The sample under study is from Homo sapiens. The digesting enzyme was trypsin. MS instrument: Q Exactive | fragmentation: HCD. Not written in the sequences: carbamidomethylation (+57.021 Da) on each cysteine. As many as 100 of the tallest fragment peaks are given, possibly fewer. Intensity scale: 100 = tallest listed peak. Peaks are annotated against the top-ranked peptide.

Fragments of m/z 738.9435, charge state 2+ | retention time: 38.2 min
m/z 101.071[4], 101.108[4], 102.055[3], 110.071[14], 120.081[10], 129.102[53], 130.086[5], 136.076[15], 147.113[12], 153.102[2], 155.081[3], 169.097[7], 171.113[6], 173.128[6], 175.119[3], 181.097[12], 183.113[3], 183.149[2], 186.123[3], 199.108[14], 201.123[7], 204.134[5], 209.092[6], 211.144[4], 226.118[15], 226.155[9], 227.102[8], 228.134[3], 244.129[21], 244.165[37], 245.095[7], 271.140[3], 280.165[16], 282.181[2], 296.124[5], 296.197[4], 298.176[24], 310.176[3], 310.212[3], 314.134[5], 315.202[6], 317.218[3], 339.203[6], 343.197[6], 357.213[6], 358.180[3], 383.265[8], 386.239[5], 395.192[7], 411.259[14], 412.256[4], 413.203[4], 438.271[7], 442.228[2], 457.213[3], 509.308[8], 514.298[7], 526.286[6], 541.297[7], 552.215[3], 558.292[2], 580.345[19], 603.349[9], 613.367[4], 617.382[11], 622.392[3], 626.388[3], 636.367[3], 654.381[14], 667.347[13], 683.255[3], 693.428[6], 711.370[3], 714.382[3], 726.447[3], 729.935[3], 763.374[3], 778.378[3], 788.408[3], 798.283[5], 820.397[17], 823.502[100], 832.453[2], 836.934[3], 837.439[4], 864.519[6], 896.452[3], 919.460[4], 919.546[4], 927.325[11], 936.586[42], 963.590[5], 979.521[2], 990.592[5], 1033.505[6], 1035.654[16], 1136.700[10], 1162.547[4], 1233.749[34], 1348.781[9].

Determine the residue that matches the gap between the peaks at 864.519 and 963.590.
For a gap of 99.071, the match is valine (V), with residue mass 99.068.

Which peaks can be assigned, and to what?
147.113 y1
244.165 y2
315.202 y3
386.239 y4
514.298 y5
613.367 y6
726.447 y7
823.502 y8
412.256 y8^2
936.586 y9
1035.654 y10
1136.700 y11
1233.749 y12
617.382 y12^2
1348.781 y13
244.129 b2
442.228 b4
541.297 b5
654.381 b6
864.519 b8
963.590 b9
129.102 y1-18
130.086 y1-17
226.155 y2-18
298.176 y3-17
226.118 b2-18
227.102 b2-17
636.367 b6-18
101.108 a1
626.388 a6
729.935 precursor-18^2
169.097 internal AP
171.113 internal PT-28
173.128 internal TV-28
181.097 internal PT-18
183.113 internal TV-18
183.149 internal LP-28
199.108 internal PT
201.123 internal TV
211.144 internal LP
228.134 internal VQ
271.140 internal QAA
296.124 internal DPT-18
310.212 internal VLP
314.134 internal DPT
411.259 internal PTVL
413.203 internal DPTV
438.271 internal PLVQ
509.308 internal PLVQA
580.345 internal PLVQAA
101.071 Imm-Q

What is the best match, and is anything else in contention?
KDPTVLPLVQAAPK (confidence 99%)

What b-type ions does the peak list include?
b2, b4, b5, b6, b8 and b9.

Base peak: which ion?
The ion y8 gives the peak at m/z 823.502; it corresponds to the last 8 residues (PLVQAAPK), charge 1+.

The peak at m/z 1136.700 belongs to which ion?
m/z 1136.700 represents y11, namely the last 11 residues (TVLPLVQAAPK), charge 1+.

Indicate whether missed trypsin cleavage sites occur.
Uncut after K1; total 1.